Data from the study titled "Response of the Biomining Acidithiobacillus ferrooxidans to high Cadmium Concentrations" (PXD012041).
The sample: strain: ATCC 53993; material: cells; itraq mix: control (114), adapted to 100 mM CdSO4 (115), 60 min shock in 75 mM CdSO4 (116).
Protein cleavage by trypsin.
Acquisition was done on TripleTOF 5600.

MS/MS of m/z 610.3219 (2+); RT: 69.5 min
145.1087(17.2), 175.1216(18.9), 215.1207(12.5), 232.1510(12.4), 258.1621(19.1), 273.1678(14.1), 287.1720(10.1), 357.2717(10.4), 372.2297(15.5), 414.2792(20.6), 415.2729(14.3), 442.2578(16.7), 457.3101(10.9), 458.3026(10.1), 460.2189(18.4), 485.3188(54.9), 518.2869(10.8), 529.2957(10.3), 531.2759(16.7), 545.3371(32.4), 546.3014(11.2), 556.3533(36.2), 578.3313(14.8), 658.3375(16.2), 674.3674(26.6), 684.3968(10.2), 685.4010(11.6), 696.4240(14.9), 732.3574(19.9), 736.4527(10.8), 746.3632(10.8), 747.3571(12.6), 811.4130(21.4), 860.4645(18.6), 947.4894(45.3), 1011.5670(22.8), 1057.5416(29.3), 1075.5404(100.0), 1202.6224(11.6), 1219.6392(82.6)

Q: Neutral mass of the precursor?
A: (m/z − 1.00728) × 2 = 1218.629 Da.

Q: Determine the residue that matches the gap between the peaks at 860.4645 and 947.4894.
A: The observed gap, 87.0249, agrees with the residue mass of serine (S), 87.0320.

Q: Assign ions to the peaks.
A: 145.1087 is whole tag; 175.1216 is y1+; 273.1678 is b1+; 372.2297 is y3-NH3+; 518.2869 is a3+; 545.3371 is y5+; 732.3574 is b5+; 860.4645 is y7+; 947.4894 is y8+

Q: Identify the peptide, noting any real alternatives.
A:
  [iTRAQ4plex]-QSWEGVTLR	very high, 99%

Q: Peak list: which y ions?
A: y1, y5, y7 and y8.

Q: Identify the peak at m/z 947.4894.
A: The signal at m/z 947.4894 is annotated y8+: the last 8 residues (SWEGVTLR), charge 1+.